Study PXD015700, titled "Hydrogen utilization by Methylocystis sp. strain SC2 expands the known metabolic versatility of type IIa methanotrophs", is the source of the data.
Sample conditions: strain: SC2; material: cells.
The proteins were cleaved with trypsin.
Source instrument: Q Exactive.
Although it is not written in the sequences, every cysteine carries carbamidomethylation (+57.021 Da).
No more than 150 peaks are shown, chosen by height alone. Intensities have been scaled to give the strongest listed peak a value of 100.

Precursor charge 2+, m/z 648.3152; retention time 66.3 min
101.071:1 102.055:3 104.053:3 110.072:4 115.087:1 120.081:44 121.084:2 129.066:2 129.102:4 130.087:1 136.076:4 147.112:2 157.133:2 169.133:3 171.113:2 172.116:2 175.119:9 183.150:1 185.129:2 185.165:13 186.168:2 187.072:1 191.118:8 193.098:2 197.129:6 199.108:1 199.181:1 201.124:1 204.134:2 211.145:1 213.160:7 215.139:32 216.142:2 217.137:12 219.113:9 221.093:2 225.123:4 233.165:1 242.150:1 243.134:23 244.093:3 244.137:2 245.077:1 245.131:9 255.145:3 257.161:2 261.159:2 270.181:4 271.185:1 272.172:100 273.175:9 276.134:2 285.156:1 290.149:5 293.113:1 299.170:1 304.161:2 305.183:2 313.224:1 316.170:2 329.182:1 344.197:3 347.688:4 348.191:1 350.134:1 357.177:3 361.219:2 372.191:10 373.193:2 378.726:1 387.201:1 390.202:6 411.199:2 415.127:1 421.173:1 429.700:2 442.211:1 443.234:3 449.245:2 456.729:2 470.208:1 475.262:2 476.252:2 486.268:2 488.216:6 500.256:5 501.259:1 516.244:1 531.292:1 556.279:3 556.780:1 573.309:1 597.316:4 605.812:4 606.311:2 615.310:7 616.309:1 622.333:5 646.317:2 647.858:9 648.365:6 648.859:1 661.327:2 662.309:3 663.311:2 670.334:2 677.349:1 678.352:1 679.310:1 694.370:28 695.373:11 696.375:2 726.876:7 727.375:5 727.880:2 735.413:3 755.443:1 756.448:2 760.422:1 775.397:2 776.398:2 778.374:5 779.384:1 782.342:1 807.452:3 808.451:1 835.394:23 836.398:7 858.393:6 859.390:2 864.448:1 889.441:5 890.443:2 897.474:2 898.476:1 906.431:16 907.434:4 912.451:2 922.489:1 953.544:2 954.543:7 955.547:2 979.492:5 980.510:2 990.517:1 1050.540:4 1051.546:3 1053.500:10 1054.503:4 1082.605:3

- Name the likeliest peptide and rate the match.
  ELFAGYEVDPR
Reliability: 99%
Other possibilities: none

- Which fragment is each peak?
  175.119 → y1
272.172 → y2
387.201 → y3
486.268 → y4
615.310 → y5
778.374 → y6
835.394 → y7
906.431 → y8
1053.500 → y9
243.134 → b2
390.202 → b3
255.145 → y2-NH3
225.123 → b2-H2O
372.191 → b3-H2O
443.234 → b4-H2O
102.055 → a1
215.139 → a2
101.071 → int. AG-CO
129.066 → int. AG
191.118 → int. FA-CO
193.098 → int. GY-CO
219.113 → int. FA
221.093 → int. GY
233.165 → int. LF-CO
261.159 → int. LF
276.134 → int. FAG
293.113 → int. YE
350.134 → int. GYE
421.173 → int. AGYE
120.081 → immonium F
136.076 → immonium Y
121.084 → immonium F 13C
216.142 → a2 13C
244.137 → b2 13C
273.175 → y2 13C
373.193 → b3-H2O 13C
616.309 → y5 13C
779.384 → y6 13C
836.398 → y7 13C
907.434 → y8 13C
1054.503 → y9 13C

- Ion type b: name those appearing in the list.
  b2 and b3.

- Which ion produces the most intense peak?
  m/z 272.172 is y2: the last 2 residues (PR), charge 1+.